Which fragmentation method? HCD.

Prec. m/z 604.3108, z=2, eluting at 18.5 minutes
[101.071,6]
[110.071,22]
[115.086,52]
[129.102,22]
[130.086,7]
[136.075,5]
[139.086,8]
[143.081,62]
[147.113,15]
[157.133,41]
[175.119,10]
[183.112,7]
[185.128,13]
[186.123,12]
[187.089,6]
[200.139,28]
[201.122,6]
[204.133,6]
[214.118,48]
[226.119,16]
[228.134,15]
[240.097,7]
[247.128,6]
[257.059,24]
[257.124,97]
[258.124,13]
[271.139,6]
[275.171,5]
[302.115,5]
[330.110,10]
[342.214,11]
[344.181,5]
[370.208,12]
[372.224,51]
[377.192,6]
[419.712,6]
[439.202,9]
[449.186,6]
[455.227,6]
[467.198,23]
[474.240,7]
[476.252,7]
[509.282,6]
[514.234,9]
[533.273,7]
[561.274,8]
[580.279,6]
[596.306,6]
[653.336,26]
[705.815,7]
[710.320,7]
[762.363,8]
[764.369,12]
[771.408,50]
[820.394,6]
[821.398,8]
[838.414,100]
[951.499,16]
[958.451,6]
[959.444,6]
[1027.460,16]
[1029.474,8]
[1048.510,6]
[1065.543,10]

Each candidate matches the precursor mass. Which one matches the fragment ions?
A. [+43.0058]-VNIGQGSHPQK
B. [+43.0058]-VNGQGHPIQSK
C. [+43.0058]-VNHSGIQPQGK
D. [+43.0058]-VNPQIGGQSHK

A, [+43.0058]-VNIGQGSHPQK. Ion types: b and y; matched: 14 for A, 7 for B, 8 for C and 7 for D.

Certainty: 0.99
Peaks accounted for:
| m/z | ion |
|---|---|
| 147.113 | y1 |
| 275.171 | y2 |
| 372.224 | y3 |
| 509.282 | y4 |
| 653.336 | y6 |
| 838.414 | y8 |
| 419.712 | y8(2+) |
| 951.499 | y9 |
| 476.252 | y9(2+) |
| 1065.543 | y10 |
| 533.273 | y10(2+) |
| 143.081 | b1 |
| 257.124 | b2 |
| 370.208 | b3 |
| 129.102 | y1-18 |
| 130.086 | y1-17 |
| 764.369 | y7-17 |
| 1048.510 | y10-17 |
| 240.097 | b2-17 |
| 115.086 | a1 |
| 342.214 | a3 |
| 200.139 | int. NI-28 |
| 226.119 | int. PQ |
| 228.134 | int. NI |
| 101.071 | Q immonium |
| 110.071 | H immonium |